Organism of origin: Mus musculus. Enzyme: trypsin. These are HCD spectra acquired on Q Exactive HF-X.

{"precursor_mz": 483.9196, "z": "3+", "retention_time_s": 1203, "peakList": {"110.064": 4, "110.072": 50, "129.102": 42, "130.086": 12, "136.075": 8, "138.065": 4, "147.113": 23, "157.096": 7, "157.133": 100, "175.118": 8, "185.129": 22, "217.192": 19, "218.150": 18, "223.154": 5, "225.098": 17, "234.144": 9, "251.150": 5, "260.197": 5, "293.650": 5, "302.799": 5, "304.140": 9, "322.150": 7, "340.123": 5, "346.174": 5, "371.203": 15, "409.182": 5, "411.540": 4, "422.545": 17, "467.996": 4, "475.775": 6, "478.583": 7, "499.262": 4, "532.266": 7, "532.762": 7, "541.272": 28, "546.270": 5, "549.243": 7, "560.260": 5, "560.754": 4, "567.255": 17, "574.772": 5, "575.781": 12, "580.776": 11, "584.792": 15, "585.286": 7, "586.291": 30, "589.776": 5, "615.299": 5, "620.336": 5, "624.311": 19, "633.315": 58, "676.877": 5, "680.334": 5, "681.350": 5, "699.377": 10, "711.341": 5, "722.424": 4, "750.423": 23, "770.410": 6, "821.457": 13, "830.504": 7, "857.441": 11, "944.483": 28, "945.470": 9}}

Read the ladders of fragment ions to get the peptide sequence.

Precursor at m/z 483.9196 and 3+, hence neutral mass 1448.737 Da.

y series, reading in from the C-terminus, initial value water plus a proton (19.018):
y1 147.113: +128.095 = K
y2 234.144: +87.031 = S
y3 371.203: +137.059 = H
y4 499.262: +128.059 = Q
y5 586.291: +87.029 = S
y6 699.377: +113.086 = L/I
y7 770.410: +71.033 = A
y8 857.441: +87.031 = S
y9 944.483: +87.042 = S
Subtract the last y ion from the whole peptide (MH+): 505.26 = residues left unassigned

Stepping through the b ions from the N-terminus, beginning from a proton (1.007):
b2 185.129: +184.122 = a mass that would fit A + L/I
b(n) 680.334: +495.205 = residues left unassigned

From b 185.129, y 944.483 and the neutral mass: 321.14 = residues left unassigned

Partial sequence: [184.122][321.14]SSALSQHSK. Mass does not tell L from I, so L stands for either.

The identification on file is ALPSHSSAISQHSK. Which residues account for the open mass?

Gap 184.122 -> AL (184.121)
Gap 321.14 -> PSH (321.144)
Peptide mass: 1448.737 Da (calculated).

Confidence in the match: 99%
Interpreted peaks: 147.113 [y1+ +K]; 234.144 [y2+ +S]; 371.203 [y3+ +H]; 499.262 [y4+ +Q]; 586.291 [y5+ +S]; 293.650 [y5++]; 699.377 [y6+ +I]; 770.410 [y7+ +A]; 857.441 [y8+ +S]; 944.483 [y9+ +S]; 541.272 [y10++ +H]; 584.792 [y11++ +S]; 633.315 [y12++ +P]; 422.545 [y12+++]; 185.129 [b2+ +AL]; 680.334 [b7+]; 129.102 [y1-H2O+]; 130.086 [y1-NH3+]; 532.266 [y10-H2O++]; 532.762 [y10-NH3++]; 575.781 [y11-H2O++]; 624.311 [y12-H2O++]; 681.350 [y13-NH3++]; 157.133 [a2+]; 225.098 [int(SH)]; 304.140 [int(PSH-H2O)]; 322.150 [int(PSH)]; 409.182 [int(PSHS)]; 567.255 [int(PSHSSA)]; 110.072 [immonium H]